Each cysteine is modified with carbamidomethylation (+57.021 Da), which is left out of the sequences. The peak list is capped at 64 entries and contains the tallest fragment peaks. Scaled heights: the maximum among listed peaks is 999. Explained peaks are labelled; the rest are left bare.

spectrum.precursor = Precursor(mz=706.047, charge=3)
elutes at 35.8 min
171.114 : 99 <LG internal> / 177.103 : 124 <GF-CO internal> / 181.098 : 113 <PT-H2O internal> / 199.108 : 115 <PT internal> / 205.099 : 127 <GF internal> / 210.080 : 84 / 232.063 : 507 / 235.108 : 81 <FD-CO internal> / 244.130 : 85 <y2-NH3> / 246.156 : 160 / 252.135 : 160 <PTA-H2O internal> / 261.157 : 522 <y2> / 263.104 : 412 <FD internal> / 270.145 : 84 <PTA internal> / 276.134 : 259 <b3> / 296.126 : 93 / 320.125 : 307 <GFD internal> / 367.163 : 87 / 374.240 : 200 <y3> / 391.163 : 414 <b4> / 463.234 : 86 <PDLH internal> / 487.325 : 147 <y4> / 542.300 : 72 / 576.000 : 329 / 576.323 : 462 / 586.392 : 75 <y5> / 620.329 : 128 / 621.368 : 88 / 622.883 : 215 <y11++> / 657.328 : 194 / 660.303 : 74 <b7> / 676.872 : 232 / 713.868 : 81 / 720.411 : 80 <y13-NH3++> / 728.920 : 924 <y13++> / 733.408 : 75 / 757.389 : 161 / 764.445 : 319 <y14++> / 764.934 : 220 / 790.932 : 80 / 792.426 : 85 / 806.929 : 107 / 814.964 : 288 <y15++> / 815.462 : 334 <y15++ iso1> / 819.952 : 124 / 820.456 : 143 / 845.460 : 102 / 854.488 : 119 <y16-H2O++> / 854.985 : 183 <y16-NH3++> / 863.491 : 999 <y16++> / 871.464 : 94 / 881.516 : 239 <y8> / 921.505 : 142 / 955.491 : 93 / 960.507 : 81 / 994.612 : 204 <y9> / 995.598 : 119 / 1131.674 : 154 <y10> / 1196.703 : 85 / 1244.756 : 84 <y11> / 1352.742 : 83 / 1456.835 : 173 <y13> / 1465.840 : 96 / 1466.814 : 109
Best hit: AGFDPTAPDLHLGHTVLINK 99%
Mods: none; Calculated mass: 2115.1113 Da; Explained intensity: 63%; Backbone bonds with an ion: 13 of 19; Residues the ladder does not order: A1-F3, P8-D9, G13-T15, N19-K20

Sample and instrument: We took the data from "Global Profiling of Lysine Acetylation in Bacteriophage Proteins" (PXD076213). Digest: trypsin. Mass spectrometer: Q Exactive HF. Fragmentation method: HCD.